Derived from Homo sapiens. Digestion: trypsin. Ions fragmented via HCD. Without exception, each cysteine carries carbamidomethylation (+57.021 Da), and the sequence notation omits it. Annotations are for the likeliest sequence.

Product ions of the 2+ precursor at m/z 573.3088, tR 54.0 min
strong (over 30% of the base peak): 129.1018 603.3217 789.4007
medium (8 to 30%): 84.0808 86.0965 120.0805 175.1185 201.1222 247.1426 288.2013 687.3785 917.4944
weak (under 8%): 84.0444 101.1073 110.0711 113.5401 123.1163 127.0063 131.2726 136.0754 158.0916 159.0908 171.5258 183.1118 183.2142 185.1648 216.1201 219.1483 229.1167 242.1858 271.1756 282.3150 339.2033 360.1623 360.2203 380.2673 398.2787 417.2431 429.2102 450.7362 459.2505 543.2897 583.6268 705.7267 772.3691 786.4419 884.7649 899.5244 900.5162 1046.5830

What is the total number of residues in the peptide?
It contains 8 residues.

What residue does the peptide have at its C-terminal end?
Arginine, symbol R.

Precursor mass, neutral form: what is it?
Evaluating 2 × (m/z − 1.00728) gives 1144.603 Da.

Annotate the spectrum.
175.1185 y1, 288.2013 y2, 417.2431 y3, 603.3217 y4, 789.4007 y5, 917.4944 y6, 459.2505 y6²⁺, 229.1167 b2, 543.2897 b4, 158.0916 y1-NH3, 271.1756 y2-NH3, 772.3691 y5-NH3, 450.7362 y6-NH3²⁺, 339.2033 b3-H2O, 201.1222 a2, 242.1858 LK internal, 429.2102 WEL internal, 84.0444 imm. E-H2O, 84.0808 imm. K-NH3, 86.0965 imm. L/I, 101.1073 imm. K, 159.0908 imm. W

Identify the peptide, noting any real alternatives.
DLKWWELR
Estimated probability: 99%

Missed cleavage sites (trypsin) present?
1; cleavage was missed after K3.

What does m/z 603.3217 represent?
What appears at m/z 603.3217 is y4, namely the last 4 residues (WELR), charge 1+.

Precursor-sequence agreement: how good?
Theory gives m/z 573.3087; the error is then +0.1 ppm.

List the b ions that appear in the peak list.
b2 and b4.